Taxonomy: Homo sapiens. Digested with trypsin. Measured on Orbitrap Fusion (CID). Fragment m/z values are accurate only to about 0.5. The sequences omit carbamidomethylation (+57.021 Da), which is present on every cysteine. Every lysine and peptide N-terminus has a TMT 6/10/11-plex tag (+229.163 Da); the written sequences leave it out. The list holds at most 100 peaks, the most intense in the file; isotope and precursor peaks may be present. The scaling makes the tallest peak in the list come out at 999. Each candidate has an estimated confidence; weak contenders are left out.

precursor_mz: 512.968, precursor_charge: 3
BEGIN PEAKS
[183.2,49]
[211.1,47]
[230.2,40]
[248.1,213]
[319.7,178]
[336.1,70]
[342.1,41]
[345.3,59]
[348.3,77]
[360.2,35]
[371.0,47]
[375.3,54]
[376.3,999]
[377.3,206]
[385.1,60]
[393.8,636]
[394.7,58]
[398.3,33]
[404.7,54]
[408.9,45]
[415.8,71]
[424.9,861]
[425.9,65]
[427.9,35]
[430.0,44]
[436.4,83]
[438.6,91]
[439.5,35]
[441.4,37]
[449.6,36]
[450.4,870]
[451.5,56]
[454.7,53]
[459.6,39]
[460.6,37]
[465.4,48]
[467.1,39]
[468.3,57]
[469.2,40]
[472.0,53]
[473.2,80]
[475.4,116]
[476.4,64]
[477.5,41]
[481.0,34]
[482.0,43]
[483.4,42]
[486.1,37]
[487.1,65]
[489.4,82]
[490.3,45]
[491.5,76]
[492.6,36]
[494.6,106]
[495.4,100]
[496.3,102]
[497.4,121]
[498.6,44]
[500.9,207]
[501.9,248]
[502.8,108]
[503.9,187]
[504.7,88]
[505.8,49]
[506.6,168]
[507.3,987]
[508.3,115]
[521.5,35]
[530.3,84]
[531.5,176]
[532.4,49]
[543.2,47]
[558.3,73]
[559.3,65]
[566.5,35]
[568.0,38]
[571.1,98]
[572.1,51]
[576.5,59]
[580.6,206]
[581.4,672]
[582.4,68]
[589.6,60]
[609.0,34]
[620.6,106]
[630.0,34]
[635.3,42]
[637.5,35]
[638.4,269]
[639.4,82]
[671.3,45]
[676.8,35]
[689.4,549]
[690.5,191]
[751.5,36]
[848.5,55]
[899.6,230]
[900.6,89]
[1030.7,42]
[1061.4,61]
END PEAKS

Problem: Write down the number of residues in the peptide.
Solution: Peptide length = 10 residues.

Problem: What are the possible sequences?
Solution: SSATLPLMMK
Match probability: 0.99

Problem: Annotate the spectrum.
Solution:
* 319.7 = y3++
* 376.3 = y1 or a2
* 393.8 = b6++
* 424.9 = y5++
* 450.4 = b7++
* 475.4 = b3
* 489.4 = y2-H2O
* 507.3 = y2
* 508.3 = y2 iso1
* 581.4 = b9++
* 638.4 = y3
* 639.4 = y3 iso1
* 689.4 = b5
* 690.5 = b5 iso1
* 751.5 = y4
* 848.5 = y5
* 899.6 = b7
* 900.6 = b7 iso1

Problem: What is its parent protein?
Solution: Neutral amino acid transporter B(0) (SLC1A5, Q15758), residues 353 to 362.